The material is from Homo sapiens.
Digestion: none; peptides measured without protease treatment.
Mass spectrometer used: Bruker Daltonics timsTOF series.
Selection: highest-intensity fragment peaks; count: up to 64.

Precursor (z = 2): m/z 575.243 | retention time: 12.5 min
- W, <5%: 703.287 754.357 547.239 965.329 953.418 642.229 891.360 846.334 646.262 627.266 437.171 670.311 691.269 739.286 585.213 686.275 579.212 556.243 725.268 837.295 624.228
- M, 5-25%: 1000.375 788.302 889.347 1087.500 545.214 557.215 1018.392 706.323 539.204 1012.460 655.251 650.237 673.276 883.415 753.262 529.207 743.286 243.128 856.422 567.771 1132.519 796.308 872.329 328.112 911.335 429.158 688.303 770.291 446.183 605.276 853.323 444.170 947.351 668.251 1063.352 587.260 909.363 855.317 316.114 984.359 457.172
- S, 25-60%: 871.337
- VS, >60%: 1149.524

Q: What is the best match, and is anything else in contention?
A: GEEQTQDTEL
How sure: 99%

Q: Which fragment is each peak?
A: y5 = 605.276, y6 = 706.323, b3 = 316.114, b4 = 444.170, b5 = 545.214, b6 = 673.276, b7 = 788.302, b8 = 889.347, b9 = 1018.392, y5-H2O = 587.260, b7-H2O = 770.291, b8-H2O = 871.337, b8-NH3 = 872.329, b9-H2O = 1000.375, int(TQDT) = 446.183

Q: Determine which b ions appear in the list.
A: b3, b4, b5, b6, b7, b8 and b9.